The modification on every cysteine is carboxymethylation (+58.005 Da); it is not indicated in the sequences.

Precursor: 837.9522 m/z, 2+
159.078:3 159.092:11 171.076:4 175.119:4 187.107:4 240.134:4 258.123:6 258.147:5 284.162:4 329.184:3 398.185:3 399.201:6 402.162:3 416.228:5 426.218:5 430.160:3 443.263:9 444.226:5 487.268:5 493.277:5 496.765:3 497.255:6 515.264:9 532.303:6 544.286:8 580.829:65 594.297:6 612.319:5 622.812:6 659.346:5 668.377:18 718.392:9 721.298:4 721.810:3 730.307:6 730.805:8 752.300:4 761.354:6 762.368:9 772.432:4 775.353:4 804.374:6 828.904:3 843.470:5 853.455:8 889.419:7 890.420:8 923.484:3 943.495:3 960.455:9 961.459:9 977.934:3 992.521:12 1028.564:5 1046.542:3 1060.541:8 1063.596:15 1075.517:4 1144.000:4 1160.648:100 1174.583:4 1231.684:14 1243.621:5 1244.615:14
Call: SVAWAPPLGQPQPQAK (99%)
Chemical formula: C77H119N21O21 | Precursor error: +0.5 ppm | Explained intensity: 58% | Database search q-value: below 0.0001 | Measured neutral mass: 1673.890 Da | Order not shown by the fragments: S1-V2, P7-L8, G9-Q10, P11-Q12, P13-K16
Marked peaks: 443.263 -> y4, 668.377 -> y6, 853.455 -> y8, 1063.596 -> y10, 532.303 -> y10(2+), 1160.648 -> y11, 580.829 -> y11(2+), 1231.684 -> y12, 187.107 -> b2, 258.147 -> b3, 444.226 -> b4, 515.264 -> b5, 612.319 -> b6, 329.184 -> y3-NH3, 240.134 -> b3-H2O, 426.218 -> b4-H2O, 497.255 -> b5-H2O, 416.228 -> a4, 487.268 -> a5, 258.123 -> internal AW, 493.277 -> internal PPLGQ, 159.092 -> imm(W)

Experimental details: This one is from Sus scrofa. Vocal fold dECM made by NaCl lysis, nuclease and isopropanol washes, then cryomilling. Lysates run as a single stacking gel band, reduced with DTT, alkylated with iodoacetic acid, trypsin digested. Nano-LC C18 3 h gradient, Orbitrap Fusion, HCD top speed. The sample: material: vocal fold; treatment: decellularized. Digest: trypsin. Spectrometer: Orbitrap Fusion.